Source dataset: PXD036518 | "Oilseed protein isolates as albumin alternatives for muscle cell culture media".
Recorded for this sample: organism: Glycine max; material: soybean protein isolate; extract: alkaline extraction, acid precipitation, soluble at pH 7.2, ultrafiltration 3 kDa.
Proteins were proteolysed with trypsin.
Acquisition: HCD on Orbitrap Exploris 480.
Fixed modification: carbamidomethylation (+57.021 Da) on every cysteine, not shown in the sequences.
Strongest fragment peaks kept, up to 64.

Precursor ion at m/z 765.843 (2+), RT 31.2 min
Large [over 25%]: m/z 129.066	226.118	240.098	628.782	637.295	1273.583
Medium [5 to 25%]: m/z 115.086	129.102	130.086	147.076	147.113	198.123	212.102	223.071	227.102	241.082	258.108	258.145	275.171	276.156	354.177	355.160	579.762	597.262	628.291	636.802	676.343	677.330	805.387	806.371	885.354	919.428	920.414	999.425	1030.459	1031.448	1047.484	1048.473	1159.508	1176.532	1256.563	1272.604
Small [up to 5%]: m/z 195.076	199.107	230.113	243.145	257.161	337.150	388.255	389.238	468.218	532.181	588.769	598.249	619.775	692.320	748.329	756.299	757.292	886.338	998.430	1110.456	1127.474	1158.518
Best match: EQPQQN(deam)ECQIQK, 0.70 or EQPQQNECQ(deam)IQK, 0.25
Same sequence; the site is what is uncertain.
Observed mass: 1529.671 Da
Fragment matches for the first candidate:
637.295  y10++
1273.583  y10
226.118  int. QP
240.098  b2-H2O
628.782  y10-NH3++
1048.473  y8
258.108  b2
920.414  y7
147.113  y1
258.145  y2-NH3
1031.448  y8-NH3
354.177  int. QPQ
241.082  b2-NH3
275.171  y2
1176.532  y9
1030.459  y8-H2O
628.291  y10-H2O++
676.343  y5
355.160  b3
805.387  y6
1159.508  y9-NH3
130.086  y1-NH3
129.102  y1-H2O
198.123  int. QP-CO
579.762  y9-H2O++
1256.563  y10-NH3
337.150  b3-H2O
388.255  y3
257.161  y2-H2O
598.249  int. PQQN(deam)E
230.113  a2
1158.518  y9-H2O
588.769  y9++
692.320  y11-H2O++